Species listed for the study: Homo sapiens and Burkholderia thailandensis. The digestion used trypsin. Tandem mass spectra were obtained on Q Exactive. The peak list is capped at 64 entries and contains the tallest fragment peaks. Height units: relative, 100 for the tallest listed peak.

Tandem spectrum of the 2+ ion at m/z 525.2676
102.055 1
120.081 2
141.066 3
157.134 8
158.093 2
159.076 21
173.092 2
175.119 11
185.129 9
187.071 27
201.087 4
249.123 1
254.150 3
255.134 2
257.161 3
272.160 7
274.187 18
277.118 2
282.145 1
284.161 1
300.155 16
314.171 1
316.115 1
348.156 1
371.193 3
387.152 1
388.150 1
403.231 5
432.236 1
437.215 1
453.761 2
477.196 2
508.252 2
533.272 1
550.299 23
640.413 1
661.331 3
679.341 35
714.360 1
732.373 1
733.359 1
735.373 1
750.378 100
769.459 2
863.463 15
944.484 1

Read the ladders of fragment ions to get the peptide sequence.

The precursor's neutral mass is 1048.521 Da, given m/z 525.2676 and charge 2+.

y series (read from the C-terminus; start 19.018, water plus a proton):
y1 175.119: +156.101 = R
y2 274.187: +99.068 = V
y3 403.231: +129.044 = E
y4 550.299: +147.068 = F
y5 679.341: +129.042 = E
y6 750.378: +71.037 = A
y7 863.463: +113.085 = L/I
Whole peptide (MH+) minus the last y ion: 186.06 = a gap, perhaps W, or A + D, or E + G

From the N-terminus, the b series, with one proton (1.007) as its origin:
b ion 187.071: +186.064 = a gap, perhaps W, or A + D, or E + G
b ion 300.155: +113.084 = L/I
b ion 371.193: +71.038 = A

From these steps alone: [gap 186.064]LAEFEVR. I and L are not distinguished.

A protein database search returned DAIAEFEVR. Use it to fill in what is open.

186.064: DA, 186.064 by calculation
Total: 1048.519 Da calculated, 1048.521 Da from the precursor.

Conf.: confident, 99%
Annotation: 102.06 is E immonium | 120.08 is F immonium | 157.13 is AI-CO internal | 158.09 is y1-NH3 | 159.08 is a2 | 173.09 is AE-CO internal | 175.12 is y1 | 185.13 is AI internal | 187.07 is b2 | 201.09 is AE internal | 249.12 is EF-CO internal | 257.16 is y2-NH3 | 272.16 is a3 | 274.19 is y2 | 277.12 is EF internal | 282.15 is b3-H2O | 300.16 is b3 | 314.17 is IAE internal | 348.16 is AEF internal | 371.19 is b4 | 403.23 is y3 | 432.24 is y7++ | 477.20 is AEFE internal | 533.27 is y4-NH3 | 550.30 is y4 | 661.33 is y5-H2O | 679.34 is y5 | 732.37 is y6-H2O | 733.36 is y6-NH3 | 750.38 is y6 | 863.46 is y7